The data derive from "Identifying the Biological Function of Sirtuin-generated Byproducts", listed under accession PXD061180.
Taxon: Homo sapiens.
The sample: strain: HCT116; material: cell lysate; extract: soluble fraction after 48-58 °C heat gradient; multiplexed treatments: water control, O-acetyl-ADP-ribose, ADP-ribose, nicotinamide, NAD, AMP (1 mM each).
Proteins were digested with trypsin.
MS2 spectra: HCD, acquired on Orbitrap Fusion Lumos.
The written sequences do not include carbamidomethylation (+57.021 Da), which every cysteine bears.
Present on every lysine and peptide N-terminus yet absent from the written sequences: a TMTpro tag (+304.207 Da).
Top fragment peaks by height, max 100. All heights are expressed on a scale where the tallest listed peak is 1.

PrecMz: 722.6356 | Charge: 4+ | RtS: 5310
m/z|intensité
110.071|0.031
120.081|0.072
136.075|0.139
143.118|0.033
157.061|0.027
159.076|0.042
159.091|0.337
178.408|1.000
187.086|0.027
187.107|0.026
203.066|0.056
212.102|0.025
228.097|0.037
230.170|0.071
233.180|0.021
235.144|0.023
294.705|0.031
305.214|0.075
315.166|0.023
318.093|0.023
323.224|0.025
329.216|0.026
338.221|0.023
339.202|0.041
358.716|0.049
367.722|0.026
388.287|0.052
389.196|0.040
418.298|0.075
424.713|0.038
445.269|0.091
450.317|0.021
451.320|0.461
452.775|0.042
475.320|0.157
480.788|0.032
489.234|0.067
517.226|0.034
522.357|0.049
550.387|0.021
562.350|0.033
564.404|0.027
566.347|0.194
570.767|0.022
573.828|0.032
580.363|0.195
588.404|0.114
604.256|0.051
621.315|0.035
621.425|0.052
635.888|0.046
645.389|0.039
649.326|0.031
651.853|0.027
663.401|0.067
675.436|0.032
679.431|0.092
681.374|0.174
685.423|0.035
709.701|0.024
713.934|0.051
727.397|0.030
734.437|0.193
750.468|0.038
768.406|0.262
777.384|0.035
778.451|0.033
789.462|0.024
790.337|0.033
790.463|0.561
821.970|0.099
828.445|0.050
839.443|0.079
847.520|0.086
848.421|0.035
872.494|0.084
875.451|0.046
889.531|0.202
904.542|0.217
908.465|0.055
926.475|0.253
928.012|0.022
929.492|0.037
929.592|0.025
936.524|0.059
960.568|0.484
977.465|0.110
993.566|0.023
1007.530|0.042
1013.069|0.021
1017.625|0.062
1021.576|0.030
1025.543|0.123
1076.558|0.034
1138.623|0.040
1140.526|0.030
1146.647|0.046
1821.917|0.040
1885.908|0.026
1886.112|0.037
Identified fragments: {"y1 +K": 451.32, "y2 +D": 566.35, "y3 +D": 681.37, "y4 +S": 768.41, "y5 +A": 839.44, "y6 +S": 926.48, "y7 +V": 1025.54, "y8 +L": 1138.62, "b1 +L": 418.30, "b2 +G": 475.32, "b3 +I": 588.40, "b4 +S": 675.44, "b5 +D": 790.46, "b6 +V": 889.53, "b7 +A": 960.57, "b8 +W": 1146.65, "y6-H2O": 908.47, "y7-H2O": 1007.53, "int SA": 159.08, "int VS": 187.11, "int SD": 203.07, "int SNL": 315.17, "int SDD": 318.09, "W immonium": 159.09, "cleaved tag": 305.21}
Match: LGISDVAWSSDSNLLVSASDDK [firm, 99%]
Mods: only the fixed ones; Matched intensity: 46%; Species: Homo sapiens; Measured neutral mass: 2886.513 Da